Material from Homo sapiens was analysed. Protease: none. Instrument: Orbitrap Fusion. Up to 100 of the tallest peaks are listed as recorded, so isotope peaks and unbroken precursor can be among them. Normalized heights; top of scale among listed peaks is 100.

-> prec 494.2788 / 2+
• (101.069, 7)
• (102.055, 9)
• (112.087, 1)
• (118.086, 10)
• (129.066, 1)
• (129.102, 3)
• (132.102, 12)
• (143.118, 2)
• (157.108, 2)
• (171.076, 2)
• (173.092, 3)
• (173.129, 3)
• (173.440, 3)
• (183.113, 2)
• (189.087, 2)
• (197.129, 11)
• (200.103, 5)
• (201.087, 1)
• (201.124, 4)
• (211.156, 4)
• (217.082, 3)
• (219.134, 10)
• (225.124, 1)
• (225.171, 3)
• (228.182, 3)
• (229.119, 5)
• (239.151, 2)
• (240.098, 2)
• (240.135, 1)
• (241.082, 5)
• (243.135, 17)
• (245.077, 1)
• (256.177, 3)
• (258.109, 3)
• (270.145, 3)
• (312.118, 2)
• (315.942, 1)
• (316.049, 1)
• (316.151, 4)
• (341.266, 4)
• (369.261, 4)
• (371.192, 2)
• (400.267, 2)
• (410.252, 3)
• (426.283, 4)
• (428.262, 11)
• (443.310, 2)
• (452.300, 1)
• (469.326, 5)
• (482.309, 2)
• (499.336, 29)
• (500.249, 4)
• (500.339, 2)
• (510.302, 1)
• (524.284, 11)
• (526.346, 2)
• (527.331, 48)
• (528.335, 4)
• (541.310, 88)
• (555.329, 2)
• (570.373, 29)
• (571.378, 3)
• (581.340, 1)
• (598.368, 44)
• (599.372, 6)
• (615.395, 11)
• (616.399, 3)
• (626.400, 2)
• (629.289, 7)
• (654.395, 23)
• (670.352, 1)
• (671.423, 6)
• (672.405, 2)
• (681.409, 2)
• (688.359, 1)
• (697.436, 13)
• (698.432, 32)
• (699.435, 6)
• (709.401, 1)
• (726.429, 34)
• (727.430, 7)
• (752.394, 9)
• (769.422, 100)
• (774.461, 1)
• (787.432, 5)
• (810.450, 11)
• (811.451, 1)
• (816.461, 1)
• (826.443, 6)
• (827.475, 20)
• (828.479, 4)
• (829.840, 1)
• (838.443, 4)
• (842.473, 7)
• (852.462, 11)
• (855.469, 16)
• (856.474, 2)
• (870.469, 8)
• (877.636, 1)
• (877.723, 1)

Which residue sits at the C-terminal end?
Valine, i.e. V.

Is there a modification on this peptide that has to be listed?
No, there is none to report.

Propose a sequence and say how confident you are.
RVIGDLDTV
Estimated probability: 0.99

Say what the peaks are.
imm. R-NH3 112.087
y1 118.086
y2-H2O 201.124
y2 219.134
a2 228.182
b2-NH3 239.151
b2 256.177
y3-H2O 316.151
a3 341.266
b3 369.261
b4 426.283
b5-NH3 524.284
b5 541.310
a6 626.400
b6 654.395
b7-NH3 752.394
b7 769.422
a8 842.473
b8-H2O 852.462
b8 870.469